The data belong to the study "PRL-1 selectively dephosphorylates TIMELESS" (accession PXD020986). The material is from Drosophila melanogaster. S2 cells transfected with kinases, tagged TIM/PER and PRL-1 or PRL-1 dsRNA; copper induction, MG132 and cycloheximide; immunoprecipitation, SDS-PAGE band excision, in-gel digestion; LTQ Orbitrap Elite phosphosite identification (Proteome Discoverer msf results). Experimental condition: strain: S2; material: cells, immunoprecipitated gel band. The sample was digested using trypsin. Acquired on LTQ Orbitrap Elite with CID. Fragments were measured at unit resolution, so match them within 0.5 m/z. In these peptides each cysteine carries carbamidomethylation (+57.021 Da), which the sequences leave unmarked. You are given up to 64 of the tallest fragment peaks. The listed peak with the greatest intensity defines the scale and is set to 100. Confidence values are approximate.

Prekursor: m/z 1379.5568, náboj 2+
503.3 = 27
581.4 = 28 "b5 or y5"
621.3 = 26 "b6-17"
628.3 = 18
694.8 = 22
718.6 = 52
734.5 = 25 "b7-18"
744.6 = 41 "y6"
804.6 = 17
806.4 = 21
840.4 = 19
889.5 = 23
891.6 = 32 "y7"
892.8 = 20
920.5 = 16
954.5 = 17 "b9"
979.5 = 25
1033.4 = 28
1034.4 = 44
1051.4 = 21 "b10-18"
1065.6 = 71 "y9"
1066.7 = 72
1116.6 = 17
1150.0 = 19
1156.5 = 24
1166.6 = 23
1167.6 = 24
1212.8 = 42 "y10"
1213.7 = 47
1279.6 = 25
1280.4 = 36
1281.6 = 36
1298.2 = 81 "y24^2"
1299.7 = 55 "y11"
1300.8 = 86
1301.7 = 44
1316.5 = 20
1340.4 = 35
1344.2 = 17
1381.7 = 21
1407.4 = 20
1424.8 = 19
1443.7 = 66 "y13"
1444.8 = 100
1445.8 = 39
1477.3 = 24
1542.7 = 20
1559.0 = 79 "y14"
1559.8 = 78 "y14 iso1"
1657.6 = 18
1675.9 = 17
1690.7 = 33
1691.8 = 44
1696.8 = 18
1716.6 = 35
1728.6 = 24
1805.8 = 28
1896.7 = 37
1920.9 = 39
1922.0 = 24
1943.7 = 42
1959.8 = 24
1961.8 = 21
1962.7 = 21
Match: YTDSNGNSDDMDGSSFSSFYSSFIK (prob. 0.90)
Modified residues: none | Chemical formula: C118H164N28O47S | Calculated monoisotopic mass: 2757.1024 Da | Precursor mass error: -1.2 ppm | Explained intensity: 30% | Backbone bonds with an ion: 9 of 24 | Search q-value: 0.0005 | Neutral mass: 2757.099 Da | Residues the ladder does not order: T2-D9, D10-M11, G13-S14, Y20-K25